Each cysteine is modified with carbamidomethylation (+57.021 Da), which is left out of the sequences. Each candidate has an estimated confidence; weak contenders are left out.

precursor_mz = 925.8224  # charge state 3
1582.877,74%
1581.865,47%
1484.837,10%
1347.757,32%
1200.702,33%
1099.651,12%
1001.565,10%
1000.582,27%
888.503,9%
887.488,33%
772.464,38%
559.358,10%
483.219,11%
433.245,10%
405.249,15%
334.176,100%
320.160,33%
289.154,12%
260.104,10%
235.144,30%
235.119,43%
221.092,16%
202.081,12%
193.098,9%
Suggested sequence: IGYVMQNSGLMPHFTVIDNVATVLR (90%)
PTMs: none; Calculated monoisotopic mass: 2774.4248 Da; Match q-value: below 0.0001
Labelled peaks: 193.10 is GY-CO internal, 202.08 is NS internal, 221.09 is GY internal, 235.12 is PH internal, 260.10 is MQ internal, 320.16 is GYV internal, 334.18 is b3, 405.25 is a4, 433.25 is b4, 559.36 is y5, 772.46 is y7, 887.49 is y8, 1000.58 is y9, 1099.65 is y10, 1200.70 is y11, 1347.76 is y12, 1484.84 is y13, 1581.87 is y14, 1582.88 is y14 iso1

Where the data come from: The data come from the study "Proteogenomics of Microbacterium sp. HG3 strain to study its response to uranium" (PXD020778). The sample comes from Microbacterium sp. Proteins were separated by SDS-PAGE, gel bands were excised and digested with trypsin, and peptides were analysed by nanoLC-MS/MS with a 180-min gradient on a Q Exactive HF. Conditions of this sample: strain: HG3. Digestion was done with trypsin. The experiment used Q Exactive HF as its mass spectrometer.